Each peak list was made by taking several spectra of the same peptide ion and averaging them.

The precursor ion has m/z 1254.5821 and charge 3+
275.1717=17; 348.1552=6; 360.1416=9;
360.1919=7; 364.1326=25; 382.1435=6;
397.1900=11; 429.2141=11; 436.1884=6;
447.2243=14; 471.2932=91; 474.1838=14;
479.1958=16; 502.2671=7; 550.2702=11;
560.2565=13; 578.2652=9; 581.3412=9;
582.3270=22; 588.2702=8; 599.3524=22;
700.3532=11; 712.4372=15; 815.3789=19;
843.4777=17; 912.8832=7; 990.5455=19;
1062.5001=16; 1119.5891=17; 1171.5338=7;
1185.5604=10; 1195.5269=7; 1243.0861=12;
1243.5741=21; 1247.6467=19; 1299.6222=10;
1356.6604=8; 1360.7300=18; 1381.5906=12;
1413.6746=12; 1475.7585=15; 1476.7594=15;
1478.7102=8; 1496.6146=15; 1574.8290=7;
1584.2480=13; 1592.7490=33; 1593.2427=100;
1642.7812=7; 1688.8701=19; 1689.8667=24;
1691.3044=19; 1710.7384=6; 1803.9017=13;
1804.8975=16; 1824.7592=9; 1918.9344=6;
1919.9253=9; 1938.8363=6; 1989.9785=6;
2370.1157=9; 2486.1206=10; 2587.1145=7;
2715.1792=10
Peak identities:
* 275.1717 = y(3)
* 360.1416 = internal-PMM
* 364.1326 = b(3)-18
* 382.1435 = b(3)
* 471.2932 = y(5)
* 474.1838 = internal-PMMN
* 479.1958 = b(4)
* 550.2702 = a(5)
* 560.2565 = b(5)-18
* 578.2652 = b(5)
* 582.3270 = y(6)-17
* 599.3524 = y(6)
* 700.3532 = internal-PMMNII
* 712.4372 = y(7)
* 843.4777 = y(8)
* 990.5455 = y(9)
* 1119.5891 = y(10)
* 1185.5604 = y(22)^2
* 1247.6467 = y(11)
* 1299.6222 = y(24)^2
* 1360.7300 = y(12)
* 1475.7585 = y(13)
* 1476.7594 = y(13) isotope
* 1478.7102 = y(27)^2
* 1574.8290 = y(14)
* 1592.7490 = y(29)^2
* 1593.2427 = y(29)^2 isotope
* 1688.8701 = y(15)
* 1689.8667 = y(15) isotope
* 1803.9017 = y(16)
* 1804.8975 = y(16) isotope
* 1918.9344 = y(17)
* 1919.9253 = y(17) isotope
* 1989.9785 = y(18)
* 2370.1157 = y(22)
Peptide: YSMPVPMMNIIN(deam)GGEHADN(deam)NVDIQEFMIQPVGAK
How sure: 55%
Other contenders: YSMPVPMMNIIN(deam)GGEHADNN(deam)VDIQEFMIQPVGAK [45%]
Localization is not certain.
From protein: Enolase (eno, P0A6P9)
Residues: 144-177
Organism: Escherichia coli

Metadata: Sample origin: Escherichia coli. Fragment ions were generated by HCD.